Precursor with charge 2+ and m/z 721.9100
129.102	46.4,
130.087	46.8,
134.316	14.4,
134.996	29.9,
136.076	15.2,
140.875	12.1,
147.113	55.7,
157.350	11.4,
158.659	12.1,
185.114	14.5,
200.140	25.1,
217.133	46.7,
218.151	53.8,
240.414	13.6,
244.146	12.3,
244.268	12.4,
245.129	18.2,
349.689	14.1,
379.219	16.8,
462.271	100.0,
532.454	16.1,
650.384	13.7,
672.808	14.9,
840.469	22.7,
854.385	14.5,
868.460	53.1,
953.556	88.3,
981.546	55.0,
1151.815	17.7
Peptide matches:
#1 VEGRLANQIPFAK	90%
Chemical formula: C65H107N19O18
Precursor error: +0.9 ppm
Intensity explained: 71%
Protein's organism: Mus musculus
Order not shown by the fragments: V1-Q8, P10-F11
Ion assignments:
129.102,y1-H2O
130.087,y1-NH3
147.113,y1
200.140,y2-H2O
217.133,int(PF-CO)
218.151,y2
245.129,int(PF)
462.271,y4
840.469,a8
868.460,b8
953.556,a9
981.546,b9

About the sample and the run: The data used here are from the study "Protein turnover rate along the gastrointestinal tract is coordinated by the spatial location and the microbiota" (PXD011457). Sample organism: Mus musculus. Sample details: fraction: SAX fraction pH 11. Digestion was done with trypsin. Which fragmentation method? HCD.